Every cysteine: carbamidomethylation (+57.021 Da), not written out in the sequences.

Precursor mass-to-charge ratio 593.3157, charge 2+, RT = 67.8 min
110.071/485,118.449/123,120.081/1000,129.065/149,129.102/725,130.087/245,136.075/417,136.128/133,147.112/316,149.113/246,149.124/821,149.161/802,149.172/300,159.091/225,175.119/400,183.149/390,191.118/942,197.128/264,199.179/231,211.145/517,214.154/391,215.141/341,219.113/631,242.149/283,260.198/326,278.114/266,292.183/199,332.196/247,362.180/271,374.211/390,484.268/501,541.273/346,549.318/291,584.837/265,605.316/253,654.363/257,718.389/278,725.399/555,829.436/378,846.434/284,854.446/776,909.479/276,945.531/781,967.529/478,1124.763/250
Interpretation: AFIEALHQEK [99%]
Modifications: none
Calculated mass: 1184.6190 Da
Matched intensity: 42%
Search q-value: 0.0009
Taxon: Homo sapiens
Neutral mass: 1184.617 Da
Specificity: one end was not made by the enzyme
Residues the ladder does not order: A1-F2, H7-E9
Matched peaks:
110.071/485 "imm H",118.449/123 "none",120.081/1000 "imm F",129.065/149 "none",129.102/725 "y1-H2O",130.087/245 "y1-NH3",136.075/417 "none",136.128/133 "none",147.112/316 "y1",149.113/246 "none",149.124/821 "none",149.161/802 "none",149.172/300 "none",159.091/225 "none",175.119/400 "none",183.149/390 "none",191.118/942 "a2",197.128/264 "none",199.179/231 "none",211.145/517 "none",214.154/391 "none",215.141/341 "none",219.113/631 "b2",242.149/283 "none",260.198/326 "none",278.114/266 "none",292.183/199 "none",332.196/247 "b3",362.180/271 "none",374.211/390 "none",484.268/501 "y8++",541.273/346 "y4",549.318/291 "none",584.837/265 "none",605.316/253 "none",654.363/257 "y5",718.389/278 "none",725.399/555 "y6",829.436/378 "none",846.434/284 "none",854.446/776 "y7",909.479/276 "none",945.531/781 "none",967.529/478 "y8",1124.763/250 "none"

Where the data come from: organism=Homo sapiens. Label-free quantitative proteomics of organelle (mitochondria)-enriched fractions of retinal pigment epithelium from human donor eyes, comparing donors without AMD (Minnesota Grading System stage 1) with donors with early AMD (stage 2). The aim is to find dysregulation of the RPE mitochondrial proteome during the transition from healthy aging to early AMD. Recorded for this sample: material: retinal pigment epithelium, organelle-enriched fraction; clinical group: early AMD (Minnesota Grading System stage 2). Protease for the digest: trypsin. The experiment used Orbitrap Fusion Lumos as its mass spectrometer.